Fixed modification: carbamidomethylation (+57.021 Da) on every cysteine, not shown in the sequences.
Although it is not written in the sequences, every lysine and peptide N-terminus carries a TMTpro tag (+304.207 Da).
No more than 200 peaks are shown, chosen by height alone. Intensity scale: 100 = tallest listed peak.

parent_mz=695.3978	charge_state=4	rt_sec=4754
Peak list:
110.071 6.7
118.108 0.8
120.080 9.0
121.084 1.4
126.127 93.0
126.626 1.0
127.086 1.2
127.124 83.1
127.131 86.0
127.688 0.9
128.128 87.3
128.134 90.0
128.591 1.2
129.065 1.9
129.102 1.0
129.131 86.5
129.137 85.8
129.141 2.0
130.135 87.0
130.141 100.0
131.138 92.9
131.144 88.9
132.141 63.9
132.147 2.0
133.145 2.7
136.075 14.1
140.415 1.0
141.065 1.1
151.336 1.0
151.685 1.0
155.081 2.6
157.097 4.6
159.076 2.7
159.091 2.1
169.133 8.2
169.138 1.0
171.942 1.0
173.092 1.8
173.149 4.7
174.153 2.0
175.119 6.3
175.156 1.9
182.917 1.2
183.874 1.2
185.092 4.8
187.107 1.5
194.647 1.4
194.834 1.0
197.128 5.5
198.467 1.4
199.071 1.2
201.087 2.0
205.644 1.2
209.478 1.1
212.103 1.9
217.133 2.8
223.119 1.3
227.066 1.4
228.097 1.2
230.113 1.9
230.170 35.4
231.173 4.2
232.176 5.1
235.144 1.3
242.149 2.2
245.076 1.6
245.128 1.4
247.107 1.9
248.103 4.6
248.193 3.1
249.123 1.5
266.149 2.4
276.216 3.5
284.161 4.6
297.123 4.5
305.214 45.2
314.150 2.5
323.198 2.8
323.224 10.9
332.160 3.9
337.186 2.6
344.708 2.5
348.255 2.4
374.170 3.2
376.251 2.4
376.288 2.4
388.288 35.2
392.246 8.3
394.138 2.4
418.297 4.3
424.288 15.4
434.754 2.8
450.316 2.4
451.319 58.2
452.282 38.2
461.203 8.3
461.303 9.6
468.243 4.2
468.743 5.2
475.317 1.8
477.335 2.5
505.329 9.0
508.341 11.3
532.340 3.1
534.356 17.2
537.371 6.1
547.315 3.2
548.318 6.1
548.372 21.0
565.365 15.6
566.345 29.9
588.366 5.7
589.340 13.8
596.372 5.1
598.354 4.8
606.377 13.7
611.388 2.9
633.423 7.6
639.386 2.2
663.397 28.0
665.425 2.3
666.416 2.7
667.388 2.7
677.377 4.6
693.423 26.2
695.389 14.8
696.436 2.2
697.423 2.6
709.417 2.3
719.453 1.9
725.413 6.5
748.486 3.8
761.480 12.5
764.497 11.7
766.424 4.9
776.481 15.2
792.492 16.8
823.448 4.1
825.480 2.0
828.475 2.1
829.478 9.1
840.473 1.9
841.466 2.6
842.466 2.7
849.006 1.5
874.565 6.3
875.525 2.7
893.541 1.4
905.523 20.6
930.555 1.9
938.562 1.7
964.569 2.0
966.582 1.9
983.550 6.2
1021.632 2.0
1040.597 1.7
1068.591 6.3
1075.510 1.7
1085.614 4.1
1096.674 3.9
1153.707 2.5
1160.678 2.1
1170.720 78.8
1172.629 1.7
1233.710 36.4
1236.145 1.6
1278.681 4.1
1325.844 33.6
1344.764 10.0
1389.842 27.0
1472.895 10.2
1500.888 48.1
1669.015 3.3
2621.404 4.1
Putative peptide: SLTGIEYKPVSATGAEDK
Certainty: very strong
Mods: only the fixed ones; Precursor mass error: -0.4 ppm; Bonds covered: 13 of 17; Organism: Mus musculus; Observed mass: 2777.562 Da
Assigned peaks: 126.127 is reporter | 127.124 is reporter | 127.131 is reporter | 128.128 is reporter | 128.134 is reporter | 129.131 is reporter | 129.137 is reporter | 129.141 is reporter | 130.135 is reporter | 130.141 is reporter | 131.138 is reporter | 131.144 is reporter | 132.141 is reporter | 132.147 is reporter | 133.145 is reporter | 136.075 is imm. Y | 212.103 is internal ATG-H2O | 230.113 is internal ATG | 266.149 is internal PVS-H2O | 284.161 is internal PVS | 305.214 is whole tag | 392.246 is b1 | 451.319 is y1 | 477.335 is a2 | 505.329 is b2 | 566.345 is y2 | 588.366 is b3-H2O | 606.377 is b3 | 663.397 is b4 | 677.377 is y3-H2O | 693.423 is internal YKP | 725.413 is internal EYK | 748.486 is a5 | 766.424 is y4 | 776.481 is b5 | 792.492 is internal YKPV | 823.448 is y5 | 849.006 is b10++ | 905.523 is b6 | 1040.597 is a7 | 1068.591 is b7 | 1278.681 is y10 | 1472.895 is a8 | 1500.888 is b8

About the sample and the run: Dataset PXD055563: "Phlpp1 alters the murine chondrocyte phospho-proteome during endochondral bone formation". In terms of species, the sample is from Mus musculus. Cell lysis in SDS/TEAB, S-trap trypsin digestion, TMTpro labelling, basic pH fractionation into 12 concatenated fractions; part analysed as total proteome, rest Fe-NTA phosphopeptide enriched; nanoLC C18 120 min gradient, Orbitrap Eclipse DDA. Sample conditions: material: chondrocytes; extract: total protein (unenriched); fraction: 09. The proteins underwent trypsin digestion.